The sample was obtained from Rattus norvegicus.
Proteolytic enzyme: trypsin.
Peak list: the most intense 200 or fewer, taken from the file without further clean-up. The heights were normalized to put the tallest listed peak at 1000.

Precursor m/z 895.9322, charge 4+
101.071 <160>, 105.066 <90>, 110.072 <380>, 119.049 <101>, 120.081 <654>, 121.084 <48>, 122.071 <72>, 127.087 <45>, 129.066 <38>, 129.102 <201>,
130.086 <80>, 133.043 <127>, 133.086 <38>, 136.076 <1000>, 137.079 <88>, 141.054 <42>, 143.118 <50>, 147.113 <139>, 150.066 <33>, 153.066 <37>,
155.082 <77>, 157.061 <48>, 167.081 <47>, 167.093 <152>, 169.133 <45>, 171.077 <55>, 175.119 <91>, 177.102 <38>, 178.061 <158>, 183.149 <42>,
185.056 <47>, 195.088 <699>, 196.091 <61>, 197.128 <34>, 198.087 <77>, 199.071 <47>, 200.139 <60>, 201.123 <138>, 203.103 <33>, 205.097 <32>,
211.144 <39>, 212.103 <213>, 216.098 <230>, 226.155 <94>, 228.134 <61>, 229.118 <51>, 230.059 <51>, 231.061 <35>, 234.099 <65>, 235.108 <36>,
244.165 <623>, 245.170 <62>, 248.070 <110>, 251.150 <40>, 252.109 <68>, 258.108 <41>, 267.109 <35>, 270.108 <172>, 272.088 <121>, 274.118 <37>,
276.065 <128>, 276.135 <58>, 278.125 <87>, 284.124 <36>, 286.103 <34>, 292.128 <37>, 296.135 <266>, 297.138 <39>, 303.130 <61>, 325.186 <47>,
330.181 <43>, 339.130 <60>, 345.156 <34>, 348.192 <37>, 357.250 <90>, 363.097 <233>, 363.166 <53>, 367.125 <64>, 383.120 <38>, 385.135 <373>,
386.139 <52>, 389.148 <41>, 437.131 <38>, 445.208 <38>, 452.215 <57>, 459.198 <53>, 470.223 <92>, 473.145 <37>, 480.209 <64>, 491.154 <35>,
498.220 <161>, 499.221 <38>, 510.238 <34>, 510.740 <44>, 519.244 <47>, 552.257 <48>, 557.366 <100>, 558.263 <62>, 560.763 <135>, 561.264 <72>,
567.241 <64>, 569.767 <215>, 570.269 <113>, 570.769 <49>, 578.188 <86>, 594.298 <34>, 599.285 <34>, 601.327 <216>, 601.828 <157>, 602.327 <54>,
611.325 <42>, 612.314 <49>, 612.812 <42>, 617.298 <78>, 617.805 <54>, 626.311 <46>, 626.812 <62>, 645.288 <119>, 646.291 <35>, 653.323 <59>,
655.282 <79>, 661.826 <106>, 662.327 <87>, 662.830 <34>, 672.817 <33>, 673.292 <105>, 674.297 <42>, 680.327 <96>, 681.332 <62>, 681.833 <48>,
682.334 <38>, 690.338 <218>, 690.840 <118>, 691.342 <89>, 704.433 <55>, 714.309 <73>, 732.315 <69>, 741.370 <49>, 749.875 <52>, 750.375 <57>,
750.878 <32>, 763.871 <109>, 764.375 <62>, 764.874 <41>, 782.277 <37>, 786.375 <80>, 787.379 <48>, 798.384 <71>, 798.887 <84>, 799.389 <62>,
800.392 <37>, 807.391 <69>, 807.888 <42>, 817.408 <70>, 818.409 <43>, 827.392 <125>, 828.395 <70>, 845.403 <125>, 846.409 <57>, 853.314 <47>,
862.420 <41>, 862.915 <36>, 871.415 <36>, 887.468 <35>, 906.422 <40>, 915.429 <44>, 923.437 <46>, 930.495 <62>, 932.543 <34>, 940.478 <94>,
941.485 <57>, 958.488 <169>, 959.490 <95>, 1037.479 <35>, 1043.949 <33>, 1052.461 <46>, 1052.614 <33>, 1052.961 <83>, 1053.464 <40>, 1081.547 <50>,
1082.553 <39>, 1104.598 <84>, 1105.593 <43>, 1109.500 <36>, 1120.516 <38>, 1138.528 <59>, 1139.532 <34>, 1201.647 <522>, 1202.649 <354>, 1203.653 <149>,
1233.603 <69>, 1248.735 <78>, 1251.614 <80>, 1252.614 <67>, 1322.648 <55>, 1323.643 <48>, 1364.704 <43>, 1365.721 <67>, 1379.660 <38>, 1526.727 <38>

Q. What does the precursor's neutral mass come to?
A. Take the m/z, subtract 1.00728, multiply what remains by 4, and you get 3579.700 Da.

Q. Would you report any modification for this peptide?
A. Modified: yes (carbamidomethylation on C18).

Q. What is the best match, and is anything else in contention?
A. {"GHTYVDIHNTIAGFSQSC[+57.0215]DLYPGDDLFSLLPK": "99%"}

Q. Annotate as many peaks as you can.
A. [(147.113, "y1"), (244.165, "y2"), (357.250, "y3"), (557.366, "y5"), (704.433, "y6"), (932.543, "y8"), (1104.598, "y10"), (1201.647, "y11"), (601.327, "y11(2+)"), (1364.704, "y12"), (195.088, "b2"), (296.135, "b3"), (459.198, "b4"), (558.263, "b5"), (673.292, "b6"), (786.375, "b7"), (923.437, "b8"), (1037.479, "b9"), (519.244, "b9(2+)"), (1138.528, "b10"), (569.767, "b10(2+)"), (1251.614, "b11"), (626.311, "b11(2+)"), (1322.648, "b12"), (661.826, "b12(2+)"), (1379.660, "b13"), (690.338, "b13(2+)"), (1526.727, "b14"), (763.871, "b14(2+)"), (807.391, "b15(2+)"), (871.415, "b16(2+)"), (1052.461, "b19(2+)"), (129.102, "y1-H2O"), (130.086, "y1-NH3"), (226.155, "y2-H2O"), (278.125, "b3-H2O"), (655.282, "b6-H2O"), (510.238, "b9-H2O(2+)"), (1120.516, "b10-H2O"), (560.763, "b10-H2O(2+)"), (1233.603, "b11-H2O"), (617.298, "b11-H2O(2+)"), (798.384, "b15-H2O(2+)"), (862.420, "b16-H2O(2+)"), (906.422, "b17-NH3(2+)"), (1043.949, "b19-NH3(2+)"), (167.093, "a2"), (127.087, "internal PG-CO"), (129.066, "internal AG"), (155.082, "internal PG"), (177.102, "internal GF-CO"), (183.149, "internal LP-CO"), (198.087, "internal NT-H2O"), (201.123, "internal SL"), (205.097, "internal GF"), (211.144, "internal LP"), (216.098, "internal NT"), (229.118, "internal DI"), (230.059, "internal SC[+57.0215]-H2O"), (231.061, "internal DD"), (235.108, "internal FS"), (248.070, "internal SC[+57.0215]"), (251.150, "internal IH"), (252.109, "internal HN"), (270.108, "internal PGD"), (274.118, "internal GFS-H2O"), (276.065, "internal C[+57.0215]D"), (276.135, "internal AGF"), (292.128, "internal GFS"), (303.130, "internal SQS"), (330.181, "internal LFS-H2O"), (345.156, "internal FSQ-H2O"), (348.192, "internal LFS"), (363.097, "internal SC[+57.0215]D"), (363.166, "internal FSQ"), (385.135, "internal PGDD"), (389.148, "internal C[+57.0215]DL"), (491.154, "internal QSC[+57.0215]D"), (498.220, "internal PGDDL"), (645.288, "internal PGDDLF"), (101.071, "immonium Q"), (110.072, "immonium H"), (120.081, "immonium F"), (133.043, "immonium C(cam)"), (136.076, "immonium Y"), (121.084, "immonium F+i"), (137.079, "immonium Y+i"), (196.091, "b2+i"), (245.170, "y2+i"), (297.138, "b3+i"), (386.139, "internal PGDD+i"), (499.221, "internal PGDDL+i"), (561.264, "b10-H2O(2+)+i"), (570.269, "b10(2+)+i"), (570.769, "b10(2+)+2i"), (601.828, "y11(2+)+i"), (602.327, "y11(2+)+2i"), (617.805, "b11-H2O(2+)+i"), (626.812, "b11(2+)+i"), (646.291, "internal PGDDLF+i"), (662.327, "b12(2+)+i"), (662.830, "b12(2+)+2i"), (674.297, "b6+i"), (690.840, "b13(2+)+i"), (691.342, "b13(2+)+2i"), (764.375, "b14(2+)+i"), (764.874, "b14(2+)+2i"), (787.379, "b7+i"), (798.887, "b15-H2O(2+)+i"), (799.389, "b15-H2O(2+)+2i"), (807.888, "b15(2+)+i"), (862.915, "b16-H2O(2+)+i"), (1052.961, "b19(2+)+i"), (1053.464, "b19(2+)+2i"), (1105.593, "y10+i"), (1139.532, "b10+i"), (1202.649, "y11+i"), (1203.653, "y11+2i"), (1252.614, "b11+i"), (1323.643, "b12+i")]

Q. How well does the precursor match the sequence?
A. With a calculated m/z of 895.9318, the error comes to +0.5 ppm.

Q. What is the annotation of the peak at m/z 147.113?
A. m/z 147.113 corresponds to y1, i.e. the last residue (K), charge 1+.

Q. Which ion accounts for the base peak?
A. That's immonium Y at m/z 136.076, in other words the immonium ion of tyrosine.